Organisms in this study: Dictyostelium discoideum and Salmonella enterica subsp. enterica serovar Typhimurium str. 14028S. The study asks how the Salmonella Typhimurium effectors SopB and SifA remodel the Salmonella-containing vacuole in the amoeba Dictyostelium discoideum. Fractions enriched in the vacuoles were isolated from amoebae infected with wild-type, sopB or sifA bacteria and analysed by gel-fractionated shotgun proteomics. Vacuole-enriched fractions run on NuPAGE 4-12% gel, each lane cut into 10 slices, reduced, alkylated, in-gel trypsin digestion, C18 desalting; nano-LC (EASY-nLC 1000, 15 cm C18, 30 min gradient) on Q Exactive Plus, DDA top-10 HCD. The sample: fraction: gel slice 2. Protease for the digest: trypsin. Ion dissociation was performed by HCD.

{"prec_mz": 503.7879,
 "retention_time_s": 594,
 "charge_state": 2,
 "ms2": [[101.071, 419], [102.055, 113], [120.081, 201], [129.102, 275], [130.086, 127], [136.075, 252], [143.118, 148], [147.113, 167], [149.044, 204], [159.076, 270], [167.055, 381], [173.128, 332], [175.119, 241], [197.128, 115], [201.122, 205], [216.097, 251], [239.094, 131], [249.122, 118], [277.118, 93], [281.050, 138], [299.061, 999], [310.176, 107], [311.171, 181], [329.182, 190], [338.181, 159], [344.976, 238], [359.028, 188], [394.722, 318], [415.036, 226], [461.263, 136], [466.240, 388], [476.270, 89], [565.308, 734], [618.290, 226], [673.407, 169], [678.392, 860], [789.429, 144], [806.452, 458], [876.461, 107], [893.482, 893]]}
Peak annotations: 101.07 is immonium Q; 136.08 is immonium Y; 173.13 is a2; 175.12 is y1; 201.12 is b2; 216.10 is int. SQ; 311.17 is b3-H2O; 329.18 is b3; 338.18 is y2; 466.24 is y3; 565.31 is y4; 678.39 is y5; 789.43 is y6-NH3; 806.45 is y6; 876.46 is y7-NH3; 893.48 is y7
Possible sequences: {"ISQLVQYR": "firm"}
PTMs: none
Calculated mass: 1005.5607 Da
Precursor error: +0.5 ppm
Matched intensity: 53%
Bonds covered: 7 of 7
Residues whose order the peaks leave open: none